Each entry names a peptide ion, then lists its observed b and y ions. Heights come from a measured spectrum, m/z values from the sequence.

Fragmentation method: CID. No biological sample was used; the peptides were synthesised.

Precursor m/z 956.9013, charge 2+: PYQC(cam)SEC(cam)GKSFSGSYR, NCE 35
• 338.182 → 6 (y2+)
• 389.182 → 10 (b3+)
• 425.214 → 6 (y3+)
• 482.236 → 8 (y4+)
• 494.746 → 2 (y9++)
• 549.213 → 4 (b4+)
• 555.721 → 6 (b9++)
• 569.268 → 34 (y5+)
• 574.761 → 16 (y10++)
• 599.237 → 4 (b10++)
• 636.245 → 4 (b5+)
• 639.283 → 8 (y11++)
• 672.771 → 6 (b11++)
• 716.336 → 38 (y6+)
• 765.287 → 16 (b6+)
• 788.314 → 18 (b14++)
• 803.368 → 100 (y7+)
• 826.843 → 34 (y14++)
• 869.845 → 4 (b15++)
• 908.375 → 30 (y15++)
• 925.318 → 22 (b7+)
• 931.463 → 8 (y8+)
• 988.485 → 42 (y9+)
• 1110.434 → 22 (b9+)
• 1148.515 → 32 (y10+)
• 1197.466 → 8 (b10+)
• 1277.558 → 26 (y11+)
• 1344.535 → 20 (b11+)
• 1364.590 → 40 (y12+)
• 1431.567 → 8 (b12+)
• 1524.621 → 16 (y13+)
• 1575.620 → 4 (b14+)
• 1738.684 → 6 (b15+)
• 1815.743 → 8 (y15+)

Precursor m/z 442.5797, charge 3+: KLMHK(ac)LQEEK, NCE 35
• 147.113 → 6 (y1+)
• 242.186 → 6 (b2+)
• 255.646 → 6 (b4++)
• 267.132 → 1 (y4++)
• 276.155 → 54 (y2+)
• 323.674 → 2 (y5++)
• 340.699 → 15 (b5++)
• 373.227 → 3 (b3+)
• 397.241 → 27 (b6++)
• 405.198 → 9 (y3+)
• 408.727 → 41 (y6++)
• 461.271 → 10 (b7++)
• 477.256 → 25 (y7++)
• 510.286 → 19 (b4+)
• 525.792 → 100 (b8++)
• 533.257 → 26 (y4+)
• 542.776 → 32 (y8++)
• 590.313 → 14 (b9++)
• 599.318 → 87 (y9++)
• 646.341 → 29 (y5+)
• 680.391 → 5 (b5+)
• 793.475 → 4 (b6+)
• 816.446 → 14 (y6+)
• 921.534 → 1 (b7+)
• 953.505 → 2 (y7+)

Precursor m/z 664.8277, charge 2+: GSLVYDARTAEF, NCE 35
• 258.145 → 5 (b3+)
• 295.129 → 6 (y2+)
• 357.213 → 18 (b4+)
• 366.166 → 2 (y3+)
• 467.214 → 6 (y4+)
• 482.248 → 9 (b9++)
• 486.725 → 4 (y8++)
• 517.767 → 10 (b10++)
• 520.277 → 11 (b5+)
• 536.259 → 5 (y9++)
• 582.288 → 93 (b11++)
• 592.801 → 2 (y10++)
• 623.315 → 14 (y5+)
• 635.304 → 10 (b6+)
• 636.317 → 5 (y11++)
• 694.352 → 17 (y6+)
• 706.341 → 4 (b7+)
• 809.379 → 28 (y7+)
• 862.442 → 16 (b8+)
• 963.489 → 12 (b9+)
• 972.442 → 100 (y8+)
• 1034.526 → 34 (b10+)
• 1071.510 → 4 (y9+)
• 1163.569 → 10 (b11+)

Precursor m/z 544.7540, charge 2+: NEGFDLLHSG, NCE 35
• 244.093 → 7 (b2+)
• 300.130 → 4 (y3+)
• 301.114 → 3 (b3+)
• 413.214 → 25 (y4+)
• 448.183 → 4 (b4+)
• 463.722 → 2 (b8++)
• 487.733 → 2 (y9++)
• 507.238 → 4 (b9++)
• 526.298 → 100 (y5+)
• 563.210 → 1 (b5+)
• 641.325 → 8 (y6+)
• 676.294 → 2 (b6+)
• 788.394 → 3 (y7+)
• 789.378 → 3 (b7+)
• 845.415 → 25 (y8+)
• 926.437 → 1 (b8+)

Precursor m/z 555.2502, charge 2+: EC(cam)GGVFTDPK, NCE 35
• 244.166 → 31 (y2+)
• 290.081 → 3 (b2+)
• 359.193 → 13 (y3+)
• 460.240 → 25 (y4+)
• 490.729 → 2 (y9++)
• 503.192 → 3 (b5+)
• 607.309 → 100 (y5+)
• 706.377 → 8 (y6+)
• 763.398 → 5 (y7+)
• 820.420 → 22 (y8+)
• 866.335 → 17 (b8+)

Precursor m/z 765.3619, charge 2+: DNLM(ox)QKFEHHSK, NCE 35
• 230.077 → 5 (b2+)
• 234.145 → 3 (y2+)
• 343.161 → 8 (b3+)
• 371.204 → 17 (y3+)
• 456.738 → 2 (y7++)
• 490.197 → 19 (b4+)
• 508.263 → 25 (y4+)
• 520.767 → 2 (y8++)
• 580.264 → 3 (b9++)
• 594.285 → 13 (y9++)
• 618.255 → 13 (b5+)
• 637.305 → 17 (y5+)
• 648.793 → 24 (b10++)
• 650.827 → 17 (y10++)
• 692.309 → 54 (b11++)
• 707.848 → 100 (y11++)
• 746.350 → 10 (b6+)
• 784.374 → 29 (y6+)
• 893.419 → 10 (b7+)
• 912.469 → 19 (y7+)
• 1022.461 → 30 (b8+)
• 1040.527 → 10 (y8+)
• 1159.520 → 25 (b9+)
• 1187.563 → 5 (y9+)
• 1296.579 → 11 (b10+)
• 1383.611 → 3 (b11+)

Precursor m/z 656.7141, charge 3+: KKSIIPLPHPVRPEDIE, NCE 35
• 257.197 → 4 (b2+)
• 261.145 → 3 (y2+)
• 376.171 → 2 (y3+)
• 379.688 → 1 (y6++)
• 390.771 → 2 (b7++)
• 429.222 → 1 (y7++)
• 439.297 → 4 (b8++)
• 457.313 → 3 (b4+)
• 477.748 → 7 (y8++)
• 507.827 → 35 (b9++)
• 546.278 → 4 (y9++)
• 556.353 → 3 (b10++)
• 570.397 → 22 (b5+)
• 594.804 → 25 (y10++)
• 602.267 → 9 (y5+)
• 605.887 → 3 (b11++)
• 667.450 → 3 (b6+)
• 683.938 → 4 (b12++)
• 699.872 → 42 (y12++)
• 732.464 → 5 (b13++)
• 756.414 → 15 (y13++)
• 758.368 → 6 (y6+)
• 780.534 → 18 (b7+)
• 796.985 → 21 (b14++)
• 812.956 → 9 (y14++)
• 854.499 → 23 (b15++)
• 856.473 → 100 (y15++)
• 857.436 → 17 (y7+)
• 877.587 → 2 (b8+)
• 911.041 → 50 (b16++)
• 920.520 → 46 (y16++)
• 954.489 → 66 (y8+)
• 1014.646 → 7 (b9+)
• 1091.548 → 5 (y9+)
• 1188.601 → 9 (y10+)
• 1398.738 → 5 (y12+)

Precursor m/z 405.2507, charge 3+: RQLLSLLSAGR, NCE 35
• 175.119 → 1 (y1+)
• 195.608 → 4 (y4++)
• 199.629 → 2 (b3++)
• 232.140 → 18 (y2+)
• 252.150 → 13 (y5++)
• 256.171 → 4 (b4++)
• 299.687 → 10 (b5++)
• 303.178 → 25 (y3+)
• 308.692 → 5 (y6++)
• 352.208 → 5 (y7++)
• 356.229 → 19 (b6++)
• 390.210 → 100 (y4+)
• 398.251 → 17 (b3+)
• 412.771 → 37 (b7++)
• 456.287 → 26 (b8++)
• 491.806 → 12 (b9++)
• 503.294 → 26 (y5+)
• 511.335 → 8 (b4+)
• 520.317 → 2 (b10++)
• 598.367 → 14 (b5+)
• 616.378 → 1 (y6+)
• 703.410 → 2 (y7+)
• 711.451 → 30 (b6+)
• 824.535 → 2 (b7+)

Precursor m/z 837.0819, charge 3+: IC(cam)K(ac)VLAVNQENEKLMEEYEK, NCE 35
• 274.122 → 4 (b2+)
• 439.219 → 2 (y3+)
• 444.228 → 15 (b3+)
• 543.296 → 11 (b4+)
• 568.261 → 3 (y4+)
• 656.380 → 6 (b5+)
• 697.304 → 3 (y5+)
• 721.329 → 3 (y11++)
• 727.417 → 5 (b6+)
• 784.909 → 3 (b13++)
• 826.486 → 4 (b7+)
• 828.344 → 9 (y6+)
• 842.380 → 1 (y13++)
• 891.914 → 25 (y14++)
• 927.433 → 46 (y15++)
• 941.428 → 3 (y7+)
• 983.975 → 93 (y16++)
• 1033.509 → 74 (y17++)
• 1036.014 → 3 (b17++)
• 1068.587 → 1 (b9+)
• 1069.523 → 3 (y8+)
• 1118.562 → 100 (y18++)
• 1197.630 → 2 (b10+)
• 1198.566 → 8 (y9+)
• 1312.609 → 2 (y10+)
• 1441.651 → 1 (y11+)

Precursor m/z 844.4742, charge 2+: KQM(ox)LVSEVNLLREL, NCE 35
• 417.246 → 23 (y3+)
• 517.280 → 3 (b4+)
• 530.330 → 17 (y4+)
• 616.349 → 17 (b5+)
• 643.414 → 10 (y5+)
• 714.406 → 33 (b12++)
• 757.457 → 33 (y6+)
• 778.927 → 43 (b13++)
• 780.427 → 17 (y13++)
• 832.423 → 7 (b7+)
• 856.525 → 27 (y7+)
• 931.492 → 7 (b8+)
• 985.568 → 17 (y8+)
• 1045.535 → 3 (b9+)
• 1072.600 → 100 (y9+)
• 1158.619 → 7 (b10+)
• 1171.668 → 37 (y10+)
• 1271.703 → 10 (b11+)
• 1284.752 → 20 (y11+)
• 1431.788 → 20 (y12+)
• 1559.846 → 3 (y13+)